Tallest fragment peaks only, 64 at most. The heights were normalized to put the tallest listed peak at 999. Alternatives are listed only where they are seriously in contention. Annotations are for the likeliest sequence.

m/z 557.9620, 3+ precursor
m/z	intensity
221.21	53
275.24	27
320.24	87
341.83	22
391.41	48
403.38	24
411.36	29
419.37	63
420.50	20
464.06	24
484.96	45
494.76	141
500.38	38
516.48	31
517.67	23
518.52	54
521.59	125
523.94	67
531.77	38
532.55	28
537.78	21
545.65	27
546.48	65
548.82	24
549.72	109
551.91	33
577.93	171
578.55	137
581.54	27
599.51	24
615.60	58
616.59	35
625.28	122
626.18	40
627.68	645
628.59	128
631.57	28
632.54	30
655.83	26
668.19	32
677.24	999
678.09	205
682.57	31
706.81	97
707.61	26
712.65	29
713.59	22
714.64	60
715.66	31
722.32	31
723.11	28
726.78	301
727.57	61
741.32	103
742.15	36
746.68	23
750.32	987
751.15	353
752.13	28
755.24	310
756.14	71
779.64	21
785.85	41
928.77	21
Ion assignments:
mz,ion
221.21,b2
320.24,b3
411.36,y3
419.37,b4
420.50,b4 M+1
500.38,b5-H2O
518.52,b5
521.59,y9++
577.93,y10++
581.54,y5
627.68,y11++
677.24,y12++
682.57,y6
726.78,y13++
755.24,y14++
Peptide: YGVVVLDEDTGLVHR, probability 0.99
Modifications: none
Elemental formula: C74H118N20O24
Calculated mass: 1670.8628 Da
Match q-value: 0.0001
Taxon: Selaginella moellendorffii
Precursor neutral mass: 1670.864 Da

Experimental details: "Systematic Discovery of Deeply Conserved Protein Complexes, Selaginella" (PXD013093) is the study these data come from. Organism(s): Selaginella moellendorffii. Experimental condition: run type: fraction series; material: green tissue; extract: native protein extract, size exclusion chromatography; fraction: SEC fraction 26. Cleavage enzyme: trypsin. Analysis was carried out on Orbitrap Fusion Lumos. Fragment m/z values are accurate only to about 0.5.